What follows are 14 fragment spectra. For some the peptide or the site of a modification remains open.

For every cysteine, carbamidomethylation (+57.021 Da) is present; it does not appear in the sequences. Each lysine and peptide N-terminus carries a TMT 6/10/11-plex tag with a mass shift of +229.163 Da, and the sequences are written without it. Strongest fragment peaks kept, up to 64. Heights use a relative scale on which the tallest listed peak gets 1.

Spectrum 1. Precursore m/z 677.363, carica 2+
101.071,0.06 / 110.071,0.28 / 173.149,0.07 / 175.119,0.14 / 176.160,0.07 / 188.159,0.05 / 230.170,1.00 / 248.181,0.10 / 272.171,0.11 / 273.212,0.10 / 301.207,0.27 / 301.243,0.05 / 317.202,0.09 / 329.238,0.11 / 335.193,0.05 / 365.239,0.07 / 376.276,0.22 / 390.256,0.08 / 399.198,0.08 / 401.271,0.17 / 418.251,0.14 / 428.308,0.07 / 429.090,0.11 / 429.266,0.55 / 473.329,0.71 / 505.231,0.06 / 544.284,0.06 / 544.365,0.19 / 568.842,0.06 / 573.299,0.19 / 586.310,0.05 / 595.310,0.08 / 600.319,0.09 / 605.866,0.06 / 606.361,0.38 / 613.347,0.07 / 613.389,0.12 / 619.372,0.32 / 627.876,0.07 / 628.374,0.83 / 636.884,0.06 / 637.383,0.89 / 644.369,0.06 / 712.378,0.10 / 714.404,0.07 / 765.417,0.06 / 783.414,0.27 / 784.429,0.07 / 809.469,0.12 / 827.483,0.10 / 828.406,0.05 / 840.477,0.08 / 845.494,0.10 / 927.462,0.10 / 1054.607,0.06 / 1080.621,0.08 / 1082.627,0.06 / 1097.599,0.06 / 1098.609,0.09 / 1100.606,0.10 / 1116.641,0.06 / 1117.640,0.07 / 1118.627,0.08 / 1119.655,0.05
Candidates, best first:
1. AQPSTS[Phospho]PK	0.95
Fragment ions:
intact tag	230.170
parent-H3PO4^2+	628.374
y2	473.329
b2	429.266
b1	301.207
b6-H3PO4	783.414
y1	376.276
a2	401.271
y6-H3PO4	827.483
a1	273.212
b4	613.347
b5	714.404
imm Q	101.071
y5	828.406

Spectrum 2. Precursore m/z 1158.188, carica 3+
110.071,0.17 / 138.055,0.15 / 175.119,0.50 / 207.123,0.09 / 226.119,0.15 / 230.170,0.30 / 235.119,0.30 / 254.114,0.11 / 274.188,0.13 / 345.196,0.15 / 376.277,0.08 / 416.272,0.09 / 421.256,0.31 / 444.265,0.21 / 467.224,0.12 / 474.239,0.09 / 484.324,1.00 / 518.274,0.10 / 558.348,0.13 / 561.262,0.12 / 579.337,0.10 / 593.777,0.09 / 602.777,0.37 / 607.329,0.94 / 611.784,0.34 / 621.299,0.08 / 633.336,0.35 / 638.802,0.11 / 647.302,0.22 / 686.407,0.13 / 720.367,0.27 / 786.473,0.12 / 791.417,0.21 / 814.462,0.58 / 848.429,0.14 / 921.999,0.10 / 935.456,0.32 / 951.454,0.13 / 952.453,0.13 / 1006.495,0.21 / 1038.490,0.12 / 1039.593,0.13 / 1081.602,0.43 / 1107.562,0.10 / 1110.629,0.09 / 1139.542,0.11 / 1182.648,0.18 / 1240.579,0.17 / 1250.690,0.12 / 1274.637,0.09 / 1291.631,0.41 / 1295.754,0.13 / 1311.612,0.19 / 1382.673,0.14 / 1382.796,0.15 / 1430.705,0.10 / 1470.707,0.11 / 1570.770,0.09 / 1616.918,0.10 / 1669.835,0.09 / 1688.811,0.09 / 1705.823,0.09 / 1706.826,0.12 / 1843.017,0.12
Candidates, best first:
1. DVYPSCSTTAASTVGNSSS[Phospho]PSTASQSPDFVR	0.55
2. DVYPSCSTTAAS[Phospho]TVGNSSSPSTASQSPDFVR	0.10
3. DVYPSCSTTAASTVGNSS[Phospho]SPSTASQSPDFVR	0.10
4. DVYPSCSTTAASTVGNS[Phospho]SSPSTASQSPDFVR	0.10
Fragment ions (top candidate):
b3	607.329
y1	175.119
y12	1291.631
y5	633.336
y8	935.456
y3	421.256
intact tag	230.170
y6	720.367
b5	791.417
y9	1006.495
b2	444.265
b10	1311.612
b9	1240.579
b1	345.196
y7	848.429
b6 iso1	952.453
b6	951.454
y2	274.188
b7	1038.490
b8	1139.542
a3	579.337
y4-H2O	518.274
a2	416.272

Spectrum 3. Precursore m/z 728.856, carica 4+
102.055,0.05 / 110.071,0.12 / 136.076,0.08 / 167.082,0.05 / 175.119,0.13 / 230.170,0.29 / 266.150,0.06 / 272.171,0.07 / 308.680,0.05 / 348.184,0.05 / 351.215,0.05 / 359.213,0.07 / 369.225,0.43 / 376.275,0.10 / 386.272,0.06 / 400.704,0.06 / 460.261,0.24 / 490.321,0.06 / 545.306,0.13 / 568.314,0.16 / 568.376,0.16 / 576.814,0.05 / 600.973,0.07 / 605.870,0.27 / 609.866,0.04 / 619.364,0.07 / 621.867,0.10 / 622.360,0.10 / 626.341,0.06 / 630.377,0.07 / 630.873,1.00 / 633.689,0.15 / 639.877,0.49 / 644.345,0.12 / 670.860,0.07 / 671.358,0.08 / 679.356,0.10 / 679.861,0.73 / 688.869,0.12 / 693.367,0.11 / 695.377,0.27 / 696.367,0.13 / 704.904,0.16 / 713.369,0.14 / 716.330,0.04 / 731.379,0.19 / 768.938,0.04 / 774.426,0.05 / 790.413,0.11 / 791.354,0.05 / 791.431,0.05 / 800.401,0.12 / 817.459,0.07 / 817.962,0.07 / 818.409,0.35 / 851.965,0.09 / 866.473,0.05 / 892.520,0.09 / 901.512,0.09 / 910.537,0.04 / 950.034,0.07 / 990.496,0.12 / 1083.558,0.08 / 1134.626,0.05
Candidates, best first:
1. ETPSSSPVS[Phospho]PQES[Phospho]PKHENK	0.90
2. ETPSSS[Phospho]PVSPQES[Phospho]PKHENK	0.05
Fragment ions (top candidate):
b6	818.409
intact tag	230.170
y6^2+	605.870
b2	460.261
b5	731.379
y8-H3PO4^2+	704.904
b5-H2O	713.369
b4	644.345
imm H	110.071
b6-H2O	800.401
a6	790.413
y1	376.275
b9-H3PO4	1083.558
y10-H3PO4^2+ iso1	817.962
y3	619.364
b1	359.213
y10-H3PO4^2+	817.459
y2	490.321
b4-H2O	626.341
imm E	102.055
y9-H3PO4^2+	768.938

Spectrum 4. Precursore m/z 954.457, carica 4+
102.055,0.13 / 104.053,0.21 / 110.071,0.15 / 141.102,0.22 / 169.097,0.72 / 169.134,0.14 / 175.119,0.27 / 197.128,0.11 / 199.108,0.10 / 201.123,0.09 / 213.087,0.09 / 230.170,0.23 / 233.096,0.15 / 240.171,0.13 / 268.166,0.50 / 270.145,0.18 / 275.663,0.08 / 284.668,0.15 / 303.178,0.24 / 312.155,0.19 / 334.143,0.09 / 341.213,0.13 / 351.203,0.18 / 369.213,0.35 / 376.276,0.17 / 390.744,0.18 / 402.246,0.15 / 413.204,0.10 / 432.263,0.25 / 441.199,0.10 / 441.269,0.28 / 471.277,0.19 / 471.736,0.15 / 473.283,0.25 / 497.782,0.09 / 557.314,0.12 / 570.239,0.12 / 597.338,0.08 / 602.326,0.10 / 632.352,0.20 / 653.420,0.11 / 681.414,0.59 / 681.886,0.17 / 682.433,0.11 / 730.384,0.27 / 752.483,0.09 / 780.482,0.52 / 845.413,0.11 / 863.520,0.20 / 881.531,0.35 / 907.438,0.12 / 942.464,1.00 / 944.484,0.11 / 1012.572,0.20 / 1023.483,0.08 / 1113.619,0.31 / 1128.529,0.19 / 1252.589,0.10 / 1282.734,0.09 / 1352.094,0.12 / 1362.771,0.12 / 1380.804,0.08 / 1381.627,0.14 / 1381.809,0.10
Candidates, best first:
1. GPSPLVTMT[Phospho]PAVPAVTPVDEESSDGEPDQEAVQR	0.35
2. GPSPLVTMTPAVPAVT[Phospho]PVDEESSDGEPDQEAVQR	0.30
3. GPSPLVTMTPAVPAVTPVDEESS[Phospho]DGEPDQEAVQR	0.10
4. GPSPLVTMTPAVPAVTPVDEES[Phospho]SDGEPDQEAVQR	0.10
Fragment ions (top candidate):
y8	942.464
internal-PA	169.097
b5	681.414
b6	780.482
internal-PAV	268.166
internal-PAVT	369.213
b7	881.531
y6	730.384
y1	175.119
y4	473.283
y2	303.178
intact tag	230.170
internal-PA-CO	141.102
imm M	104.053
b7-H2O	863.520
b8	1012.572
y10	1128.529
internal-PVD	312.155
b3	471.277
internal-TM	233.096
y8^2+	471.736
y3	402.246
internal-VP-CO	169.134
imm E	102.055
internal-PVDEE	570.239
b12-H3PO4	1362.771
y7	845.413
internal-VP	197.128
a5	653.420
y5	602.326
internal-PVDE	441.199
internal-TP	199.108
internal-TPVD	413.204
a6	752.483
internal-PD	213.087
internal-VT	201.123

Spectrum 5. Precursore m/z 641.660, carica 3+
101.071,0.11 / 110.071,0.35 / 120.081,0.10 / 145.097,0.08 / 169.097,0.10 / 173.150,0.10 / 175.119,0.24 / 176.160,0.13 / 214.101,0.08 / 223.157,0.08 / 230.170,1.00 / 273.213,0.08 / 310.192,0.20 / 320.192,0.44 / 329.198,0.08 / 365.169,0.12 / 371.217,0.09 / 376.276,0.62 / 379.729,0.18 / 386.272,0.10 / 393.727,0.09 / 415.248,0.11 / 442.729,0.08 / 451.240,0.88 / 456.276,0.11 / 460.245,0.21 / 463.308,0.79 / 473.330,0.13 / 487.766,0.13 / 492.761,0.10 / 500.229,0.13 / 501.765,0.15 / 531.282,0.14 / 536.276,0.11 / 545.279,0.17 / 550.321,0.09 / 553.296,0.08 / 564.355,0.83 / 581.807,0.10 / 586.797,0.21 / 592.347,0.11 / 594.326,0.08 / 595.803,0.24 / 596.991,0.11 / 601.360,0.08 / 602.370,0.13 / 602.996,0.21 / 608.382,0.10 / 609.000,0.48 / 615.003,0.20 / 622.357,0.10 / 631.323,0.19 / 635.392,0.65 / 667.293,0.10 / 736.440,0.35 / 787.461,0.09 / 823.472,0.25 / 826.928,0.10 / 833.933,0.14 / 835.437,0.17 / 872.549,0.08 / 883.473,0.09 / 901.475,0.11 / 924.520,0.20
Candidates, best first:
1. RSPS[Phospho]FDTSTATSK	0.95
2. RS[Phospho]PSFDTSTATSK	0.05
Fragment ions (top candidate):
intact tag	230.170
b6-H3PO4^2+	451.240
y3	564.355
y2	463.308
y4	635.392
y1	376.276
parent-H3PO4^3+	609.000
b4-H3PO4^2+	320.192
y5	736.440
y6	823.472
b9-H3PO4^2+	595.803
y7	924.520
b10-H3PO4^2+	631.323
b8-H3PO4^2+	545.279
b7-H3PO4^2+	501.765
b6^2+	500.229
b6-H3PO4	901.475
b2-NH3	456.276
b1	386.272
imm F	120.081
b5-H3PO4^2+	393.727

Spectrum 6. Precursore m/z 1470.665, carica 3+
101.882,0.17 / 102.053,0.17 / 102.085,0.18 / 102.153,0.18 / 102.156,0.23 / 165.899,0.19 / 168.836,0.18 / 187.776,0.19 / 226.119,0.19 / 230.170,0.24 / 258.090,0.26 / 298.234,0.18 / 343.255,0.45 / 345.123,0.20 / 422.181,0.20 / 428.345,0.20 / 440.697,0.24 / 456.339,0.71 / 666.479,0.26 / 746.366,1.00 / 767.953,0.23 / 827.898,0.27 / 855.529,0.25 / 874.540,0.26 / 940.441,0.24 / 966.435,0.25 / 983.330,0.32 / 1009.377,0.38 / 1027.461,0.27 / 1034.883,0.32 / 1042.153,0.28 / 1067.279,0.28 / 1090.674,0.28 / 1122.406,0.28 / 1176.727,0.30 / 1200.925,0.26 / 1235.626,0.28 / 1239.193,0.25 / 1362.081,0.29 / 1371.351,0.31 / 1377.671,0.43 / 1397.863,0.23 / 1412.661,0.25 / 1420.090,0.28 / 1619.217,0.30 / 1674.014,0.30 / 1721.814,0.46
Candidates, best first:
1. LIPLLEQSATEDDSEEEFFDAPCS[Phospho]PLEEYPQVSCR	0.30
2. LIPLLEQS[Phospho]ATEDDSEEEFFDAPCSPLEEYPQVSCR	0.20
3. LIPLLEQSATEDDS[Phospho]EEEFFDAPCSPLEEYPQVSCR	0.05
Fragment ions (top candidate):
y6	746.366
b2	456.339
b1	343.255
y11	1377.671
b9-H2O	1176.727
b4	666.479
intact tag	230.170
y3	422.181
a2	428.345

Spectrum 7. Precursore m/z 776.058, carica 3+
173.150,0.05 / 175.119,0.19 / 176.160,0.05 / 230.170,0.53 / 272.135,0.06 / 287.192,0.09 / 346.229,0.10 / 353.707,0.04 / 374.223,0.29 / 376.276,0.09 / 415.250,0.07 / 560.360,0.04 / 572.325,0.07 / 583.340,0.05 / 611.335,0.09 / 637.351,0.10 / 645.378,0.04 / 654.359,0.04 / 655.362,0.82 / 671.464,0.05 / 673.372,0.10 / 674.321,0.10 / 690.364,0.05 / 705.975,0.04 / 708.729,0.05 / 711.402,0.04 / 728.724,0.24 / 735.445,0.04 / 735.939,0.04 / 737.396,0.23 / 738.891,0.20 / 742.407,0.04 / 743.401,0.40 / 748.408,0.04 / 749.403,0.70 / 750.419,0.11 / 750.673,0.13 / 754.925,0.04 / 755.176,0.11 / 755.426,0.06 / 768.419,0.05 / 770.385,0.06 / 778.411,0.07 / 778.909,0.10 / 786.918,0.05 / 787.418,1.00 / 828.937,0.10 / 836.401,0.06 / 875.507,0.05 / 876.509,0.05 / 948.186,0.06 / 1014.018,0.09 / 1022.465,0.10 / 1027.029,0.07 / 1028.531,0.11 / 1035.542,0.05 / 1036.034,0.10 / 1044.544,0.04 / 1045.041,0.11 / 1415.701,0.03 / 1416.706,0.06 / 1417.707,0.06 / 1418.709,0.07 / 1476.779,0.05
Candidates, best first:
1. GSPTT[Phospho]PPKGENSGFAANR	0.99
Fragment ions:
y13^2+	787.418
b5-H3PO4	655.362
intact tag	230.170
parent-H3PO4^3+	743.401
b2	374.223
y12^2+	738.891
y1	175.119
a2	346.229
y13-NH3^2+	778.909
y10	1022.465
y14-H3PO4^2+	828.937
b1	287.192
b4	572.325
y13-H2O^2+	778.411
y2-NH3	272.135
parent-NH3^3+	770.385
internal-PKGEN	755.426
y8	836.401
y11^2+	690.364
y12	1476.779

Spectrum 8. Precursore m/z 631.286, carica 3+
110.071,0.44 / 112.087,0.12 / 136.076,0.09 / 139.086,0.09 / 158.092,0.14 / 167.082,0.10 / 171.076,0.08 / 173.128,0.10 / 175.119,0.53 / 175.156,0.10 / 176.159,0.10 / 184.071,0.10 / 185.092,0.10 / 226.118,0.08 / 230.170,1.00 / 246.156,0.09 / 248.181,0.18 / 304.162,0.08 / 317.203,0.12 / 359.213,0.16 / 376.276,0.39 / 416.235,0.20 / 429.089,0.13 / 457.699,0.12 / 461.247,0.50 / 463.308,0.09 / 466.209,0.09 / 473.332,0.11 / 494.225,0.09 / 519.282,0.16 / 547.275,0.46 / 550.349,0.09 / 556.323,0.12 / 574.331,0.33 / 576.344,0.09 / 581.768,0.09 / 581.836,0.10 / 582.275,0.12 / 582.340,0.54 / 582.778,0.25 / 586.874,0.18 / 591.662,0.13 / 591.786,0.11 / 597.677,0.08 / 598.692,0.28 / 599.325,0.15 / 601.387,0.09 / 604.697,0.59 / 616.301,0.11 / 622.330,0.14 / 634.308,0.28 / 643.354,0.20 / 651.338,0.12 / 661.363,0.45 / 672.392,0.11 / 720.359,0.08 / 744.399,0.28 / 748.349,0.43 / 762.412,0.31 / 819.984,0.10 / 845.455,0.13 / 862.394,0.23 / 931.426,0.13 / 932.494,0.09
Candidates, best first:
1. EGMSNNS[Phospho]TTSISQAR	0.50
2. EGMSNNST[Phospho]TSISQAR	0.35
3. EGMSNNSTT[Phospho]SISQAR	0.10
4. EGMSNNSTTS[Phospho]ISQAR	0.05
Fragment ions (top candidate):
intact tag	230.170
y1	175.119
y4	461.247
b3	547.275
y6	661.363
b5	748.349
y5	574.331
y7	762.412
b4	634.308
y7-H2O	744.399
b6	862.394
b2	416.235
y6-H2O	643.354
b1	359.213
a3	519.282
y1-NH3	158.092
y8-H2O	845.455
y5-H2O	556.323
imm R-NH3	112.087
b4-H2O	616.301
y2	246.156
a5	720.359

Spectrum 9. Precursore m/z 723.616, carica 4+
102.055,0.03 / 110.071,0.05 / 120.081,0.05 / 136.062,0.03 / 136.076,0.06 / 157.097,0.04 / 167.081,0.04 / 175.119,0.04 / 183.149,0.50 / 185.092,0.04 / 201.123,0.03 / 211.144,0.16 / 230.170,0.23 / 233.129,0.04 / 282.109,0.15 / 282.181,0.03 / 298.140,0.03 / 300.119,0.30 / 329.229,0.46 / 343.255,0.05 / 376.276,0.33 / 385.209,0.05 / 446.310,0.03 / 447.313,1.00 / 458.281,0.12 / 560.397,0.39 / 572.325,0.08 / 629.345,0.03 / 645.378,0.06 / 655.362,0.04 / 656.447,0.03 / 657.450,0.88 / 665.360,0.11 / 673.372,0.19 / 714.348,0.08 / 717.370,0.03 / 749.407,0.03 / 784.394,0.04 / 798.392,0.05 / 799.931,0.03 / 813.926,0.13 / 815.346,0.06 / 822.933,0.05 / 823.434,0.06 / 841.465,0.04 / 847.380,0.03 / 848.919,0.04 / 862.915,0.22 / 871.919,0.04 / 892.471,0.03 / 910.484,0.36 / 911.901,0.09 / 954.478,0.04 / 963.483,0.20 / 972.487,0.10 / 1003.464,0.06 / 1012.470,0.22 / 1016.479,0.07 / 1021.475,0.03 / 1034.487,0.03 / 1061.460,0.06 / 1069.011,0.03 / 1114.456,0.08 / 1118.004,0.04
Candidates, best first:
1. LDNTPAS[Phospho]PPRS[Phospho]PAEPSDIPIAK	0.99
Fragment ions:
y2	447.313
y4	657.450
internal-IP-CO	183.149
y4^2+	329.229
y3	560.397
b7-H3PO4	910.484
y1	376.276
internal-PSD	300.119
intact tag	230.170
b14-H3PO4^2+	862.915
b17-H3PO4^2+	1012.470
b4	673.372
internal-IP	211.144
internal-PSD-H2O	282.109
b2	458.281
b14^2+	911.901
b11-H3PO4^2+	714.348
b3	572.325
b17^2+	1061.460
a4	645.378
b1	343.255
b13-H3PO4^2+	798.392
b4-H2O	655.362
internal-PS	185.092
b18^2+	1118.004
internal-PS-CO	157.097
b6	841.465
internal-PS-H2O	167.081
imm E	102.055
b18-H3PO4^2+	1069.011
b13^2+	847.380
internal-PIA	282.181
internal-PAE	298.140

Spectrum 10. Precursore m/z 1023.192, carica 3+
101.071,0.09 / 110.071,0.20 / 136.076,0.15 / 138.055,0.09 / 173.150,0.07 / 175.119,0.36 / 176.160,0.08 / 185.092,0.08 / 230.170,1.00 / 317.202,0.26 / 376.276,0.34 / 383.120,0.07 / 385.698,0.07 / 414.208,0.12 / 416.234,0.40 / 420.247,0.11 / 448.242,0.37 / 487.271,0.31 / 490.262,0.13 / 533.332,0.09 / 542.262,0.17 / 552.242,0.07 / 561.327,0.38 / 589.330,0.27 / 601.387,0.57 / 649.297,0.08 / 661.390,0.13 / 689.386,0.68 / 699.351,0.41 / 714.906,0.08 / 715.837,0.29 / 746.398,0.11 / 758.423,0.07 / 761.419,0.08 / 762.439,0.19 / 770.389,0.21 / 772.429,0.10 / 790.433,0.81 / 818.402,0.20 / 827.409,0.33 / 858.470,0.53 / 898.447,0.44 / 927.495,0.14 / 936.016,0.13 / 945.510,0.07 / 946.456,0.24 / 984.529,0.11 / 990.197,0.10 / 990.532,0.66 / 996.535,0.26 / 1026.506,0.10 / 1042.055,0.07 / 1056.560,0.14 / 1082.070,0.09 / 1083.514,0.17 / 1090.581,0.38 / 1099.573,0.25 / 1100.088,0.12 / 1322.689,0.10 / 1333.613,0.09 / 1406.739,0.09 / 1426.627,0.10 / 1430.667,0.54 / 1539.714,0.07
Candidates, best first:
1. SMLQTPPDQNLSGSKS[Phospho]PCPQK	0.75
2. SMLQTPPDQNLSGS[Phospho]KSPCPQK	0.20
Fragment ions (top candidate):
intact tag	230.170
b5	790.433
b4	689.386
parent-H3PO4^3+	990.532
y3	601.387
y5	858.470
b3	561.327
y16-H3PO4^2+	1090.581
b2	448.242
y1	376.276
b1	317.202
b8	1099.573
a5	762.439
b16-H3PO4^2+	1056.560
y6-H3PO4	927.495
y13-H3PO4^2+	936.016
a4	661.390
a2	420.247
b5-H2O	772.429
imm Q	101.071
a3	533.332
y9-H3PO4^2+	714.906
y4	761.419
internal-PPDQN	552.242
y10-H3PO4^2+	758.423
y15-H3PO4^2+	1042.055

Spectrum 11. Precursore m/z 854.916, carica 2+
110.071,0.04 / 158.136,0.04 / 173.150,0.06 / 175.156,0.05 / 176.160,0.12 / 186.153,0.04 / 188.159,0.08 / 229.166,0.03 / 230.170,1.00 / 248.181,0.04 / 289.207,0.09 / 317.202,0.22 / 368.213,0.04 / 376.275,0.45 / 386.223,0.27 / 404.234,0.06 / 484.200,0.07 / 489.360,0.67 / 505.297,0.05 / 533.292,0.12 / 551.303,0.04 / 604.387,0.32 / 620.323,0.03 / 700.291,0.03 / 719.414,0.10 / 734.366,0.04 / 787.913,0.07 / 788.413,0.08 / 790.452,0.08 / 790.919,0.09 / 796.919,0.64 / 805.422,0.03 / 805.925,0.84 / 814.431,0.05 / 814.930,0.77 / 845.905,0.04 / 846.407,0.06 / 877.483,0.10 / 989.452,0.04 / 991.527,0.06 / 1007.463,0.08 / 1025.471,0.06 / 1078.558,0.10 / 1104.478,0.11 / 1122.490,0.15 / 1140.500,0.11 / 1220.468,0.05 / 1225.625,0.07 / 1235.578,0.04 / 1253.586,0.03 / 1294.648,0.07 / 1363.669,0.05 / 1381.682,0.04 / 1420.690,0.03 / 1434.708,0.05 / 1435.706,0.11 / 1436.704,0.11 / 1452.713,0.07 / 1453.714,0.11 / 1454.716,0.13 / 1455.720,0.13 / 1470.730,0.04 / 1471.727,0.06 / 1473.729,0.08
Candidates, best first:
1. SS[Phospho]FSNSADDIK	0.95
Fragment ions:
intact tag	230.170
parent-H3PO4^2+	805.925
y2	489.360
y1	376.275
y3	604.387
b2-H3PO4	386.223
b1	317.202
b9-H3PO4	1122.490
b3-H3PO4	533.292
y8	1078.558
y6	877.483
y4	719.414
a1	289.207
b8-H3PO4	1007.463
y5	790.452
y9	1225.625
b2	484.200
y10-H3PO4	1294.648
parent-NH3^2+	846.407
y7	991.527
b9	1220.468
b5-H3PO4	734.366
parent-H2O^2+	845.905
b10-H3PO4	1235.578
b4-H2O	700.291
b4-H3PO4	620.323

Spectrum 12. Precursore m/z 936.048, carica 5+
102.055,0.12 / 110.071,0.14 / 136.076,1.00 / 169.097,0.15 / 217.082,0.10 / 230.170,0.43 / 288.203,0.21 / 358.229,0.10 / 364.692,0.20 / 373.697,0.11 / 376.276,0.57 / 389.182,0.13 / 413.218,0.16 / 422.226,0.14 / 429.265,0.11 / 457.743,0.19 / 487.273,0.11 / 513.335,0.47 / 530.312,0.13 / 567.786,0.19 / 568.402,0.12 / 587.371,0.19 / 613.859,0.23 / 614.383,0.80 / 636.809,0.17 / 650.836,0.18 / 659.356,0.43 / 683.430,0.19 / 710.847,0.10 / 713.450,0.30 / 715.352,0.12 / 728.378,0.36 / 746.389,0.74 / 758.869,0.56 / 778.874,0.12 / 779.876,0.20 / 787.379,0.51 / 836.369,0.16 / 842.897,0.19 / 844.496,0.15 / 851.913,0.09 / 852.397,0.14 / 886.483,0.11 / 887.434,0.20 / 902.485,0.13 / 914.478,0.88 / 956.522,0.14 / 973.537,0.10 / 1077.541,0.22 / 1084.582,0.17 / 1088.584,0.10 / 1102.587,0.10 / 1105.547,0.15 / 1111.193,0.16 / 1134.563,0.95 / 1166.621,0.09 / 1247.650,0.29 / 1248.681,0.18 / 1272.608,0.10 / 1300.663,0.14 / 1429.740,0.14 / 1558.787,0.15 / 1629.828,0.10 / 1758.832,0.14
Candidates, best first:
1. QATESPAYGIPLKDGSEQTDEEAEGPFS[Phospho]DDEMVTHK	0.99
Fragment ions:
imm Y	136.076
b9	1134.563
b7	914.478
y3	614.383
b5	746.389
y1	376.276
y11-H3PO4^2+	758.869
y12-H3PO4^2+	787.379
y2	513.335
b4	659.356
intact tag	230.170
b5-H2O	728.378
y4	713.450
b10	1247.650
b8	1077.541
internal-PLKD	683.430
y9-H3PO4^2+	636.809
y12^2+	836.369
internal-PA	169.097
y5	844.496
imm H	110.071
b3	530.312
internal-PAYG	389.182
imm E	102.055
internal-PLK	568.402
b2	429.265
a7	886.483
y6^2+	487.273
y6	973.537
b1	358.229
y9-H3PO4	1272.608
internal-ES	217.082

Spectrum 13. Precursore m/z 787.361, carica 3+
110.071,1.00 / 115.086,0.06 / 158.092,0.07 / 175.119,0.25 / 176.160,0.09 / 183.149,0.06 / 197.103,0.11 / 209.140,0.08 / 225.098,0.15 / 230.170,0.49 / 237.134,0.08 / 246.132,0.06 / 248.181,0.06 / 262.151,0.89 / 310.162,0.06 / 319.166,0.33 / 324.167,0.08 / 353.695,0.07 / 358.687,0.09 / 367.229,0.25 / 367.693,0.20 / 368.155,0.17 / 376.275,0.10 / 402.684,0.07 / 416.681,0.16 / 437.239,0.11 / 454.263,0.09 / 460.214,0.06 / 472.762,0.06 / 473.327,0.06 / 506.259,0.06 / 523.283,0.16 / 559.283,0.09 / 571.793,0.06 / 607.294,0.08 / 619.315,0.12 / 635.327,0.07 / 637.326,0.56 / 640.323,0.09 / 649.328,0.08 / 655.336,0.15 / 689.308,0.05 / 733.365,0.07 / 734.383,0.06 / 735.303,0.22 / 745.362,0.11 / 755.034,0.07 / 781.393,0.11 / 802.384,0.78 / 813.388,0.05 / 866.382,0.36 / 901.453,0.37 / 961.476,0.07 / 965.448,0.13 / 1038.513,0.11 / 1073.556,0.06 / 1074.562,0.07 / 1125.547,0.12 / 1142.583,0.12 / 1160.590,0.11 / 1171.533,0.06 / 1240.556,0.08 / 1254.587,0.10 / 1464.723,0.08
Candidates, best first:
1. HSS[Phospho]NPPLESHVGWVM[Oxidation]DSR	0.90
2. HS[Phospho]SNPPLESHVGWVM[Oxidation]DSR	0.05
Fragment ions (top candidate):
imm H	110.071
y2	262.151
y7-CH4SO	802.384
b4-H3PO4	637.326
intact tag	230.170
y8-CH4SO	901.453
y7	866.382
b4-H3PO4^2+	319.166
b1	367.229
y1	175.119
b4	735.303
b5-H3PO4^2+	367.693
b4^2+	368.155
b3-H3PO4	523.283
b5^2+	416.681
internal-SH	225.098
y8	965.448
y10-CH4SO	1125.547
internal-SH-CO	197.103
internal-PPLE	437.239
b9-H3PO4	1160.590
y14-CH4SO^2+	781.393
y6-CH4SO	745.362
y9-CH4SO	1038.513
y11-CH4SO	1254.587
b2	454.263
y5-CH4SO	559.283
b10-H3PO4^2+	649.328
internal-HV	237.134
internal-HV-CO	209.140
internal-SHV	324.167
y13-CH4SO	1464.723
b9-H2O	1240.556
y1-NH3	158.092
b8-H3PO4 iso1	1074.562
b7-H3PO4^2+	472.762
b8-H3PO4	1073.556
b5-H3PO4	734.383
b8	1171.533
y4-CH4SO	460.214
y14^2+	813.388
b10-H2O^2+	689.308

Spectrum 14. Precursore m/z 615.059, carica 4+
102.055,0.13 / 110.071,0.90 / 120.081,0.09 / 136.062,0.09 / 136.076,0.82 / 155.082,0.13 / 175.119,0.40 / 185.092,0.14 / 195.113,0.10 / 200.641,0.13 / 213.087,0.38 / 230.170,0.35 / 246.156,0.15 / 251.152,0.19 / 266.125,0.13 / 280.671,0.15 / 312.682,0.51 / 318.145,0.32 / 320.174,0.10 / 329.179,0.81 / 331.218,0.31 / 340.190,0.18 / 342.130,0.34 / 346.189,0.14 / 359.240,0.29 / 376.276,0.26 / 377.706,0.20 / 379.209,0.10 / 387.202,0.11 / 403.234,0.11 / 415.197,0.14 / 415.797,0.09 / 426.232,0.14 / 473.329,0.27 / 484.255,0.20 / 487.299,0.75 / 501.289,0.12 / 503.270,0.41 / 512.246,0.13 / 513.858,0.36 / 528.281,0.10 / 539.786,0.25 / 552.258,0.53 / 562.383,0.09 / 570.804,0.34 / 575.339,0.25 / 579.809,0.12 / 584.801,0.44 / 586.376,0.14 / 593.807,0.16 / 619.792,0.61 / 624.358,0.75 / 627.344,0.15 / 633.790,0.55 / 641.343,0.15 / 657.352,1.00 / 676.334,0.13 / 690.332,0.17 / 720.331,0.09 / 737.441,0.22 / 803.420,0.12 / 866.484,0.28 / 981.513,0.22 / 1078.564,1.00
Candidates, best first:
1. DRSS[Phospho]PPPGYIPDELHQIAR	0.80
2. DRS[Phospho]SPPPGYIPDELHQIAR	0.15
Fragment ions (top candidate):
y9	1078.564
b4-H3PO4	657.352
imm H	110.071
imm Y	136.076
b4-H3PO4^2+	329.179
y5	624.358
y4	487.299
b9^2+	633.790
b8^2+	552.258
y5^2+	312.682
b9-H3PO4^2+	584.801
b8-H3PO4^2+	503.270
y1	175.119
internal-PD	213.087
intact tag	230.170
internal-PDE	342.130
internal-PGY	318.145
y3	359.240
y7	866.484
y9^2+	539.786
y6	737.441
y8	981.513
b5-H3PO4^2+	377.706
b2^2+	251.152
b10^2+	690.332
b10-H3PO4^2+	641.343
y2	246.156
internal-PD-CO	185.092
internal-PPGY	415.197
b6-H3PO4^2+	426.232
imm E	102.055
internal-PG	155.082
internal-HQ	266.125
internal-PPPGY	512.246
y14^2+	803.420
internal-PPGYI	528.281
internal-LHQ	379.209
internal-PP	195.113
internal-PDELHQ	720.331

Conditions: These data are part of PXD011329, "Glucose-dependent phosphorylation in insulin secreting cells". Source species: Rattus norvegicus. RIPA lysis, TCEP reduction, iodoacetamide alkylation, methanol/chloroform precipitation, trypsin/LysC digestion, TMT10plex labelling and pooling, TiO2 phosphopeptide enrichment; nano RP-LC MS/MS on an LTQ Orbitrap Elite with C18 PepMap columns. The protein sample was treated with trypsin for digestion. For these measurements the instrument was LTQ Orbitrap Elite.